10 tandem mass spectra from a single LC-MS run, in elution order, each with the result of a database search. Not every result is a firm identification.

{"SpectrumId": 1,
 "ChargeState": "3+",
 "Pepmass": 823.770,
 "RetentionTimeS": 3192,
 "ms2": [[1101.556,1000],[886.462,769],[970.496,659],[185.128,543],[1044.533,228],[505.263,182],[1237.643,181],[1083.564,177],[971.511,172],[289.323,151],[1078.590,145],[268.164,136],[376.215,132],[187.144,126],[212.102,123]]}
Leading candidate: AIVDGRETQIATLGGTPNVAEQTK (90%)
Modifications: none | Chemical formula: C104H177N31O38 | Intensity explained: 81% | Measured neutral mass: 2468.288 Da | Order not fixed by the main ion series: A1-I2, V3-Q9, I10-L13, G15-T16, P17-A20, Q22-K24
Fragment ions:
376.215 y3
505.263 y4
886.462 y8
1044.533 y10
1101.556 y11
185.128 b2
970.496 b9
1237.643 b12-H2O
212.102 int. PN

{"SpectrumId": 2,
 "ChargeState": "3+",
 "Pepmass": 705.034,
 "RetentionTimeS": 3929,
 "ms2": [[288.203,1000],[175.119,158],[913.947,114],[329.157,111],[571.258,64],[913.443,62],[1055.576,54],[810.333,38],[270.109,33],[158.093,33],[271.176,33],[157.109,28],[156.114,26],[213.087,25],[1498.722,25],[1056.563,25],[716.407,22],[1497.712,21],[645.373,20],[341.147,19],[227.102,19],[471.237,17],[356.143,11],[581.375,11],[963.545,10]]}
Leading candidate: RGDGGQPYARPEELLADLR (90%)
Modifications: none | Chemical formula: C90H145N29O30 | Intensity explained: 85% | Measured neutral mass: 2112.080 Da | Order not fixed by the main ion series: R1-D3, G4-Q6, P7-R10, P11-D17
Fragment ions:
175.119 y1
288.203 y2
1055.576 y9
329.157 b3
571.258 b6
913.443 b17²⁺
157.109 y1-H2O
158.093 y1-NH3
271.176 y2-NH3
227.102 int. PE
356.143 int. PEE
913.947 b17²⁺ 13C

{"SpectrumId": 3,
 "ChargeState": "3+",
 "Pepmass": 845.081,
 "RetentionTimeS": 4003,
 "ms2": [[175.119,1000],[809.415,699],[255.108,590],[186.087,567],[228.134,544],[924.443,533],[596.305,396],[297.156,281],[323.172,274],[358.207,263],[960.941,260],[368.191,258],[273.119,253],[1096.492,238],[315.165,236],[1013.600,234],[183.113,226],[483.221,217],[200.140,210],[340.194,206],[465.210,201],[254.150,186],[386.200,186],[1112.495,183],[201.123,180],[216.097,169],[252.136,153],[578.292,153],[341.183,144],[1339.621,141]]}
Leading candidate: GGASLNLPDEEVVRGDDGTYAIER (90%)
Modifications: none | Chemical formula: C106H169N31O41 | Intensity explained: 80% | Measured neutral mass: 2532.221 Da | Order not fixed by the main ion series: G1-A3, N6-L7, P8-R14, G15-D16, G18-E23
Fragment ions:
175.119 y1
809.415 y7
924.443 y8
1096.492 y10
960.941 y17²⁺
186.087 b3
273.119 b4
386.200 b5
255.108 b4-H2O
368.191 b5-H2O
483.221 b6-NH3
596.305 b7-NH3
358.207 a5
183.113 int. SL-H2O
200.140 int. LN-CO
201.123 int. SL
216.097 int. GAS
228.134 int. LN
297.156 int. SLN-H2O
315.165 int. SLN

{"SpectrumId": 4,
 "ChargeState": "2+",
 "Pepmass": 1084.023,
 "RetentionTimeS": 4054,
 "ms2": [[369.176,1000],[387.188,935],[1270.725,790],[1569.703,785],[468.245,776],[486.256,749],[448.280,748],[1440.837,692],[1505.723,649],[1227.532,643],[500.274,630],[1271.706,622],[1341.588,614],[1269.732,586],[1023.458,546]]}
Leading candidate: VDVTALNLNGM[Oxidation]DC[Carbamidomethyl]GAATSTLK (90%)
Modifications: oxidation on M11 and carbamidomethylation on C13 | Chemical formula: C88H151N25O34S2 | Intensity explained: 47% | Measured neutral mass: 2166.031 Da | Order not fixed by the main ion series: V1-A5, L6-L8, G10-M11, D12-T17, S18-K21
Fragment ions:
448.280 y4
1023.458 y10
1227.532 y12
1341.588 y13
486.256 b5
468.245 b5-H2O
387.188 int. DVTA

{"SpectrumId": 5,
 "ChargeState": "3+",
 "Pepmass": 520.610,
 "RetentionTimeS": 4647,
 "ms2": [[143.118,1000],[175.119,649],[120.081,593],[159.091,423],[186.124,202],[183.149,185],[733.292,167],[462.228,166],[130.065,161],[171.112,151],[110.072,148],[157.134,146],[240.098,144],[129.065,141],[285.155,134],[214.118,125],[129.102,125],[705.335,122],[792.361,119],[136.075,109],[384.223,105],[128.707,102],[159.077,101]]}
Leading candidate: GINVLVATSGWSAER (85%) / GLNVLVATSGWSAER (15%)
Modifications: none | Chemical formula: C68H110N20O22 | Intensity explained: 62% | Measured neutral mass: 1558.808 Da | Order not fixed by the main ion series: G1-I2, L5-T8, G10-W11, S12-E14
Fragment ions under the best match:
175.119 y1
462.228 y4
705.335 y6
792.361 y7
171.112 b2
285.155 b3
384.223 b4
143.118 a2
159.077 int. SA
186.124 int. NV-CO
214.118 int. NV
159.091 Imm-W

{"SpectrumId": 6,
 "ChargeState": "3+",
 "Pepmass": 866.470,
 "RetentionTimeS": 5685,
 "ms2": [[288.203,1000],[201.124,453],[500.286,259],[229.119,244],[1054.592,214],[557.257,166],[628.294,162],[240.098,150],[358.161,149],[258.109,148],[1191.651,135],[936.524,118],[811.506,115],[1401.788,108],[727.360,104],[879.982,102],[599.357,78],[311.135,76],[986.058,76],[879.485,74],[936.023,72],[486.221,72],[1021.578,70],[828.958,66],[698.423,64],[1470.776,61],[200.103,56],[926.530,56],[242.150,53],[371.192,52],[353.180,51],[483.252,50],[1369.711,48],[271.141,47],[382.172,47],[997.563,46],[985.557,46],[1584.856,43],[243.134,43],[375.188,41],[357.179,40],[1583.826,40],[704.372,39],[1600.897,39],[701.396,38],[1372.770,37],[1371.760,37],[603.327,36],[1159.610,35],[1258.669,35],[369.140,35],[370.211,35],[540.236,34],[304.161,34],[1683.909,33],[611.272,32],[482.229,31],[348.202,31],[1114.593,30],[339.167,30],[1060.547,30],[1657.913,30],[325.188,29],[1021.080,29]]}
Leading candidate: DLEQAAVITGPTPLHGADIVVPDLR (99%)
Modifications: none | Chemical formula: C115H189N31O37 | Intensity explained: 84% | Measured neutral mass: 2596.388 Da | Order not fixed by the main ion series: D1-L2, G10-T12, P13-L14, P22-D23, L24-R25
Fragment ions:
288.203 y2
500.286 y4
599.357 y5
698.423 y6
811.506 y7
926.530 y8
997.563 y9
1054.592 y10
1191.651 y11
1401.788 y13
701.396 y13²⁺
828.958 y16²⁺
879.485 y17²⁺
936.023 y18²⁺
985.557 y19²⁺
1021.080 y20²⁺
229.119 b2
358.161 b3
486.221 b4
557.257 b5
628.294 b6
727.360 b7
483.252 y4-NH3
540.236 b5-NH3
611.272 b6-NH3
201.124 a2
200.103 int. QA
240.098 int. EQ-H2O
242.150 int. AAV
243.134 int. LE
258.109 int. EQ
271.141 int. QAA
348.202 int. PLH
353.180 int. GPTP
357.179 int. TGPT
370.211 int. QAAV
371.192 int. LEQ
603.327 int. PTPLHG
879.982 y17²⁺ 13C
936.524 y18²⁺ 13C
986.058 y19²⁺ 13C

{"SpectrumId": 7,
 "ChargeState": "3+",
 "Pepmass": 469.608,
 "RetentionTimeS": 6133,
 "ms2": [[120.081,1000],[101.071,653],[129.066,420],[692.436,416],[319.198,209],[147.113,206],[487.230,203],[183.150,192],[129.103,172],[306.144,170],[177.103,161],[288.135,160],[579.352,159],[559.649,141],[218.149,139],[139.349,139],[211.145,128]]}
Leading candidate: GAGFTAPILFLTAK (90%)
Modifications: none | Chemical formula: C68H107N15O17 | Intensity explained: 91% | Measured neutral mass: 1405.802 Da | Order not fixed by the main ion series: G1-A2, G3-I8, F10-L11
Fragment ions:
147.113 y1
218.149 y2
319.198 y3
579.352 y5
692.436 y6
129.066 b2
129.103 y1-H2O
487.230 b6-H2O
101.071 a2
183.150 int. PI-CO
211.145 int. PI
288.135 int. GFT-H2O
306.144 int. GFT
120.081 Imm-F

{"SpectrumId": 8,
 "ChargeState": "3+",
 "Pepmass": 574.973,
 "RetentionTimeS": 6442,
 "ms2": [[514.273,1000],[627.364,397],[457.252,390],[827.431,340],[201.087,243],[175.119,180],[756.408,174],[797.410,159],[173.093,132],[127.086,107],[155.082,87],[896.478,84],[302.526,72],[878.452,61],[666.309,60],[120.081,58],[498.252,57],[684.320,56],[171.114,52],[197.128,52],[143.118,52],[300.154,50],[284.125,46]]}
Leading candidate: GPETLADLVAELGPNAR (99%)
Modifications: none | Chemical formula: C74H123N21O26 | Intensity explained: 95% | Measured neutral mass: 1721.897 Da | Order not fixed by the main ion series: G1-P2, T4-L5, A6-D7, P14-A16
Fragment ions:
175.119 y1
457.252 y4
514.273 y5
627.364 y6
756.408 y7
827.431 y8
155.082 b2
284.125 b3
498.252 b5
684.320 b7
797.410 b8
896.478 b9
666.309 b7-H2O
878.452 b9-H2O
127.086 a2
143.118 int. VA-CO
171.114 int. VA
173.093 int. AE-CO
201.087 int. AE
300.154 int. LAD

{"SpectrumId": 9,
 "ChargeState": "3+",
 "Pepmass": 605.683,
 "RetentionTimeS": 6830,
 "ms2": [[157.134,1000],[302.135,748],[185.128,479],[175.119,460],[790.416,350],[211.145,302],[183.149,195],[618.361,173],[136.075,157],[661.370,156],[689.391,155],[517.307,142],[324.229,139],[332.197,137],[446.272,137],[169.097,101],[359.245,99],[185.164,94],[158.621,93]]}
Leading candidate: AIFAPLLVETAATASALR (90%)
Modifications: none | Chemical formula: C83H139N21O24 | Intensity explained: 83% | Measured neutral mass: 1814.027 Da | Order not fixed by the main ion series: A1-I2, A4-A11, A16-L17
Fragment ions:
175.119 y1
359.245 y3
446.272 y4
517.307 y5
618.361 y6
689.391 y7
185.128 b2
332.197 b3
157.134 a2
169.097 int. AP
183.149 int. PL-CO
211.145 int. PL
302.135 int. ETA
324.229 int. PLL

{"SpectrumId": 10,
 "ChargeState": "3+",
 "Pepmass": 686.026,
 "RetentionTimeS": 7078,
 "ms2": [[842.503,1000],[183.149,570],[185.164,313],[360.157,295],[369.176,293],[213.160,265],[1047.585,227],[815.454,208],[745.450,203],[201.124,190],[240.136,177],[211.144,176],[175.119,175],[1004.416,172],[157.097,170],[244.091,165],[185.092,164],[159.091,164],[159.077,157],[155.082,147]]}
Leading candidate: LSSNENPFDPLPSVLDALK (60%)
Measured neutral mass: 2055.056 Da
Fragment ions:
745.450 y7
842.503 y8
201.124 b2
1004.416 b9
360.157 int. PFD

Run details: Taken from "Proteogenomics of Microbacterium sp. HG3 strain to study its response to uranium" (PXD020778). The sample was prepared from Microbacterium sp. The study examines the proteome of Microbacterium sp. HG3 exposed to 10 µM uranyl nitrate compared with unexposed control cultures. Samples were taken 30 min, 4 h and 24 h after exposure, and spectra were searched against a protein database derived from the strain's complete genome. The enzyme used for digestion was trypsin. These spectra were measured on Q Exactive HF.